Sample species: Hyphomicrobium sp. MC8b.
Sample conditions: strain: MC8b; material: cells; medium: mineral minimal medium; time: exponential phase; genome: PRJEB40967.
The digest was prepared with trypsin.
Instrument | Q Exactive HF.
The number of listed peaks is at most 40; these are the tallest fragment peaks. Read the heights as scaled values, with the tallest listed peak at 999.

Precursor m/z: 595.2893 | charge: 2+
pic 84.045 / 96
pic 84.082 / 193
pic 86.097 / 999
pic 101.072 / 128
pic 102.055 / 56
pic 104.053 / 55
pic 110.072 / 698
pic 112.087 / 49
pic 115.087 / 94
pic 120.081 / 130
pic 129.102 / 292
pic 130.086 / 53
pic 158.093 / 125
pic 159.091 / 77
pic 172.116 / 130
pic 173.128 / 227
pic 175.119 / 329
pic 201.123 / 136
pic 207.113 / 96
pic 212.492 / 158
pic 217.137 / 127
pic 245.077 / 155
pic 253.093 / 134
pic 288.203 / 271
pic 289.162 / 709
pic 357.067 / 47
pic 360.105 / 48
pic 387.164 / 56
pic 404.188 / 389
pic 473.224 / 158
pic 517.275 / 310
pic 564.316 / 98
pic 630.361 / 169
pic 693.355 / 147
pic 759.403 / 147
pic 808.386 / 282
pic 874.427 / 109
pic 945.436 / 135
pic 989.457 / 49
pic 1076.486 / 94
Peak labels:
| m/z | ion |
|---|---|
| 175.119 | y1 |
| 288.203 | y2 |
| 564.316 | y4 |
| 693.355 | y5 |
| 808.386 | y6 |
| 945.436 | y7 |
| 473.224 | y7^2+ |
| 387.164 | b6^2+ |
| 158.093 | y1-17 |
| 217.137 | a2 |
| 245.077 | internal-DE |
| 253.093 | internal-HD |
| 84.045 | Imm-E-18 |
| 86.097 | Imm-L/I |
| 102.055 | Imm-E |
| 104.053 | Imm-M |
| 110.072 | Imm-H |
| 112.087 | Imm-R-17 |
| 120.081 | Imm-F |
Candidate sequences:
1. MLHDEFEIR (prob. 99%)
Formula: C52H80N14O16S
Matched intensity: 53%
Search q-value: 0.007
Protein: Cation diffusion facilitator family transporter (HYPDE_27858, N0B9N5)
Order not shown by the fragments: M1-L2